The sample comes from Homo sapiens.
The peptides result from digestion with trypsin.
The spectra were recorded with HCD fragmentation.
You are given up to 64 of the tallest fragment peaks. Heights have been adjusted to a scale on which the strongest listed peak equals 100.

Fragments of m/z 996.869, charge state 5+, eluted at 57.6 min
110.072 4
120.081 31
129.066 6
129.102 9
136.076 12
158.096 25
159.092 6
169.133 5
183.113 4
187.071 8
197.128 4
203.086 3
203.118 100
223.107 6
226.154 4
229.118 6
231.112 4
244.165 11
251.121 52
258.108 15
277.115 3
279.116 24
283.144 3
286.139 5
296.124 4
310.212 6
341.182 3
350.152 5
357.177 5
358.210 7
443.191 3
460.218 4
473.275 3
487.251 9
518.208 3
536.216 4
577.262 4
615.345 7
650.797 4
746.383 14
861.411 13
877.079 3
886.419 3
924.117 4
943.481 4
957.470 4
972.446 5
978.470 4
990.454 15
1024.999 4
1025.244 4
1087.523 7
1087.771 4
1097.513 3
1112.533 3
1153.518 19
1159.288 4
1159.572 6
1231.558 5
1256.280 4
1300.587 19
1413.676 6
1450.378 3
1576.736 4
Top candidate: FMAGEVSYGSWYQHVQEWWELSRTHPVLYLFYEDMKENPK 90%
PTMs: none
Theoretical neutral mass: 4979.3152 Da
Explained intensity: 62%
Fragment assignments: 244.165 -> y2, 358.210 -> y3, 487.251 -> y4, 615.345 -> y5, 746.383 -> y6, 861.411 -> y7, 990.454 -> y8, 1153.518 -> y9, 577.262 -> y9(2+), 1300.587 -> y10, 650.797 -> y10(2+), 1413.676 -> y11, 1576.736 -> y12, 943.481 -> y15(2+), 279.116 -> b2, 350.152 -> b3, 536.216 -> b5, 129.102 -> y1-H2O, 226.154 -> y2-H2O, 341.182 -> y3-NH3, 972.446 -> y8-H2O, 518.208 -> b5-H2O, 251.121 -> a2, 129.066 -> internal AG, 169.133 -> internal PV-CO, 187.071 -> internal GE, 197.128 -> internal PV, 203.086 -> internal MA, 229.118 -> internal EV, 258.108 -> internal QE, 286.139 -> internal GEV, 310.212 -> internal PVL, 357.177 -> internal VQE, 473.275 -> internal PVLY, 110.072 -> imm H, 120.081 -> imm F, 136.076 -> imm Y, 159.092 -> imm W